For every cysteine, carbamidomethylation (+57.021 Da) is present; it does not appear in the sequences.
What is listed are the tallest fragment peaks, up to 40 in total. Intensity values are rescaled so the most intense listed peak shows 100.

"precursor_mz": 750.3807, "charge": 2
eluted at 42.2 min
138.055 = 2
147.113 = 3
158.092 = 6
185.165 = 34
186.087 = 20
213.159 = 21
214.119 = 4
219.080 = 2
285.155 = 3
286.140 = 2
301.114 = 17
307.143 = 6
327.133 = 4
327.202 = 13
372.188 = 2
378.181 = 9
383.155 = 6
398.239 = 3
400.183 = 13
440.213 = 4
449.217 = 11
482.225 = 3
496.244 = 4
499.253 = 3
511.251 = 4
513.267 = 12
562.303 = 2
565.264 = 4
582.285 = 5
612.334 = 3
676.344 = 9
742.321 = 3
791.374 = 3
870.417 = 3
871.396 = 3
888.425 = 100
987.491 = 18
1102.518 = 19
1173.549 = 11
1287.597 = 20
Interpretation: IVNADVPDNLAACK 99%
Formula: C63H106N18O22S
Mass error: +1.2 ppm
Intensity explained: 93%
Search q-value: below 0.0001
Species: Sordaria macrospora
Precursor neutral mass: 1498.747 Da
Assigned peaks: y1 = 147.113, y2 = 307.143, y3 = 378.181, y4 = 449.217, y5 = 562.303, y6 = 676.344, y7 = 791.374, y8 = 888.425, y9 = 987.491, y10 = 1102.518, y11 = 1173.549, y12 = 1287.597, b2 = 213.159, b3 = 327.202, b4 = 398.239, b5 = 513.267, b6 = 612.334, y8-H2O = 870.417, y8-NH3 = 871.396, b5-NH3 = 496.244, a2 = 185.165, internal NA-CO = 158.092, internal NA = 186.087, internal VN = 214.119, internal VNA = 285.155, internal ADV = 286.140, internal NAD = 301.114, internal VNAD = 400.183, internal PDNL = 440.213, internal PDNLA = 511.251, internal PDNLAA = 582.285

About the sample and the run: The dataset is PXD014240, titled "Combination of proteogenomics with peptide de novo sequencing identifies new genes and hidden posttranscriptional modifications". The sample was obtained from Sordaria macrospora. Sample details: strain: R19027 (wild type); genotype: wild type; genome: PRJNA391581; material: mycelium; time: 7 days; medium: BMM liquid medium; method: trypsin digestion, pH 8. Cleaved with trypsin.